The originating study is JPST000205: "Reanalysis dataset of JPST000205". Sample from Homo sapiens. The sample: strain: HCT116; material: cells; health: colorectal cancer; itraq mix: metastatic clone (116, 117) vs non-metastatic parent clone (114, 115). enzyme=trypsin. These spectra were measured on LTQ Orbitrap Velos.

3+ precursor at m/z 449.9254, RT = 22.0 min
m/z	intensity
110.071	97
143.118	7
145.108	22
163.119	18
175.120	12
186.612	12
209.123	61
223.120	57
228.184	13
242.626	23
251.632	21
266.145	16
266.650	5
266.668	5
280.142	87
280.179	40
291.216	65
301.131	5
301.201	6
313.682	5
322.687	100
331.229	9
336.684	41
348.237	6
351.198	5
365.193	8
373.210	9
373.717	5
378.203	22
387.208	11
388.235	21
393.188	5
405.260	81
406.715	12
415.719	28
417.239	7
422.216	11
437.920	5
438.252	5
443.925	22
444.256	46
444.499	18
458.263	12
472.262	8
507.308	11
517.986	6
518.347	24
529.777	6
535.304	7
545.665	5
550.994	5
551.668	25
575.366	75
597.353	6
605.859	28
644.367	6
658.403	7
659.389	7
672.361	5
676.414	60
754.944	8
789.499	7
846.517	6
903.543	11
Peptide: (+144.10)-HYGGLTGLNK(+144.10)
Assignment confidence: 99%
Mods: an iTRAQ 4-plex tag on the N-terminus and an iTRAQ 4-plex tag on K10
Calculated monoisotopic mass: 1346.7550 Da
Error: -0.5 ppm
Matched intensity: 63%
Backbone bonds with an ion: 8 of 9
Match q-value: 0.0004
Neutral mass: 1346.754 Da
Residues the ladder does not order: H1-Y2
What each peak is:
110.071	97	immonium H
143.118	7	?
145.108	22	whole tag
163.119	18	?
175.120	12	?
186.612	12	?
209.123	61	?
223.120	57	b2++
228.184	13	?
242.626	23	b3-H2O++
251.632	21	b3++
266.145	16	?
266.650	5	?
266.668	5	?
280.142	87	b4++
280.179	40	?
291.216	65	y1
301.131	5	?
301.201	6	?
313.682	5	?
322.687	100	?
331.229	9	?
336.684	41	b5++
348.237	6	?
351.198	5	?
365.193	8	?
373.210	9	?
373.717	5	?
378.203	22	b6-H2O++
387.208	11	b6++
388.235	21	y2-NH3
393.188	5	?
405.260	81	y2
406.715	12	b7-H2O++
415.719	28	b7++
417.239	7	a2
422.216	11	?
437.920	5	?
438.252	5	?
443.925	22	p-H2O+++
444.256	46	p-NH3+++
444.499	18	?
458.263	12	?
472.262	8	b8++
507.308	11	?
517.986	6	?
518.347	24	y3
529.777	6	?
535.304	7	?
545.665	5	?
550.994	5	?
551.668	25	?
575.366	75	y4
597.353	6	?
605.859	28	?
644.367	6	a5
658.403	7	y5-H2O
659.389	7	y5-NH3
672.361	5	b5
676.414	60	y5
754.944	8	?
789.499	7	y6
846.517	6	y7
903.543	11	y8